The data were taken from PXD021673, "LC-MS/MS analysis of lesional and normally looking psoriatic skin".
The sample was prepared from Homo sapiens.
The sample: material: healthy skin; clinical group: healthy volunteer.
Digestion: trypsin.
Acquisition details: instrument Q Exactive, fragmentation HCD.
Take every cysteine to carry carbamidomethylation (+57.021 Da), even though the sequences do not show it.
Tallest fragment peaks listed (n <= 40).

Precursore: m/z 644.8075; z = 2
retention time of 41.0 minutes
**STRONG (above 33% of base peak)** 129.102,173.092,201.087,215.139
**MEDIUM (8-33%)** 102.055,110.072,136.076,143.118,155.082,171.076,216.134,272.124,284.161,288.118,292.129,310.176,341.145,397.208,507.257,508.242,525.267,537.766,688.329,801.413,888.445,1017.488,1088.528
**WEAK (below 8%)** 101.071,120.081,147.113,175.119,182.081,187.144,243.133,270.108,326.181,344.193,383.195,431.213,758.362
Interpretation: AEAESLYQSKY
Certainty: very high
Monoisotopic mass: 1287.5983 Da | Precursor error: +1.7 ppm | Cleavages seen: 9 of 10 | From protein: Keratin, type II cytoskeletal 1 (KRT1, P04264) | Position in protein: 367-377 | Stretches of unproven order: A1-E2
Ions assigned: 201.087 b2, 173.092 a2, 1088.528 y9, 888.445 y7, 688.329 y5, 272.124 b3, 102.055 imm(E), 216.134 internal SK, 397.208 y3, 136.076 imm(Y), 292.129 internal YQ, 310.176 y2, 1017.488 y8, 525.267 y4, 507.257 y4-H2O, 801.413 y6, 508.242 y4-NH3, 288.118 internal AES, 182.081 y1, 101.071 imm(Q), 344.193 internal QSK, 270.108 internal AES-H2O, 326.181 internal QSK-H2O